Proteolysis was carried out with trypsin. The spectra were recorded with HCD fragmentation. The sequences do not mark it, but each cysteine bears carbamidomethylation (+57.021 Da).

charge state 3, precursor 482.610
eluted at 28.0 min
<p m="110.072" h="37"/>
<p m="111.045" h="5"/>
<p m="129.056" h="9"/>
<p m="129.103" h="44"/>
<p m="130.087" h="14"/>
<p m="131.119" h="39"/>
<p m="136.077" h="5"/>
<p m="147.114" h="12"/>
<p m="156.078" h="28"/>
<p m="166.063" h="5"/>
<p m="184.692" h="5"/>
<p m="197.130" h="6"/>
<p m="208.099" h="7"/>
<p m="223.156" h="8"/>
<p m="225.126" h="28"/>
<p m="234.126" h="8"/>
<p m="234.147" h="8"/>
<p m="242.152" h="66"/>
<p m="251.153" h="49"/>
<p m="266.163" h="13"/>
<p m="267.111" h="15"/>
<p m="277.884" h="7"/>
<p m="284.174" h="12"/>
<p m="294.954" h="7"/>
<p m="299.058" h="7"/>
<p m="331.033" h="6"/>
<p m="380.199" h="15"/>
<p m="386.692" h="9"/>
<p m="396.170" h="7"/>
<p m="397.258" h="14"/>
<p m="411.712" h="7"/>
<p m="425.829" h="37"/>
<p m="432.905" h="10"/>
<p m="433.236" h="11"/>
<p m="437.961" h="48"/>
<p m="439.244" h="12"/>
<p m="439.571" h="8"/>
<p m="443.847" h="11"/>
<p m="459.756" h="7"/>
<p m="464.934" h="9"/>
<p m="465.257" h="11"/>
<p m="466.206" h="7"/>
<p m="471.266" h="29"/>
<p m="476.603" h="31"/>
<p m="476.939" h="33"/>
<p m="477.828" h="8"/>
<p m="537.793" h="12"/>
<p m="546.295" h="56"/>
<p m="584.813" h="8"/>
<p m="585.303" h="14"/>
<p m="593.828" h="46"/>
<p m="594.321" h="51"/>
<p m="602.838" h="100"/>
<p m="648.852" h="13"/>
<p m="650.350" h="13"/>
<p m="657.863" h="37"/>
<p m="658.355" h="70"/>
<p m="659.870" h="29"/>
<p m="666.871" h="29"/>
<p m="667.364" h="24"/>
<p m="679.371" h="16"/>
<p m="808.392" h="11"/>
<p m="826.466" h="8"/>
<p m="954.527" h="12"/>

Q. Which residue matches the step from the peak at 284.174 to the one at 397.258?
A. The gap comes to 113.084. The residue that fits is leucine or isoleucine (L/I), residue mass 113.084.

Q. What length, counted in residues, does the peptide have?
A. Residue count: 11.

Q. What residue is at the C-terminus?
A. Lysine, i.e. K.

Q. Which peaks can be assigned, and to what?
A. 147.114: y1 +K; 284.174: y2 +H; 397.258: y3 +I; 954.527: y7; 546.295: y8(2+) +H; 602.838: y9(2+) +L; 666.871: y10(2+) +Q; 242.152: b2 +LQ; 129.103: y1-18; 130.087: y1-17; 266.163: y2-18; 593.828: y9-18(2+); 594.321: y9-17(2+); 657.863: y10-18(2+); 658.355: y10-17(2+); 225.126: b2-17; 476.603: p-18(3+); 223.156: LH-28 internal; 251.153: LH internal; 267.111: HE internal; 380.199: LHE internal; 110.072: immonium H; 136.077: immonium Y; 476.939: p-18(3+)+i

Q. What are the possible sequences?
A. LQLHEHYKIHK [secure]

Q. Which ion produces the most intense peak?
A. The peak at m/z 602.838 belongs to y9(2+), i.e. the last 9 residues (LHEHYKIHK), charge 2+.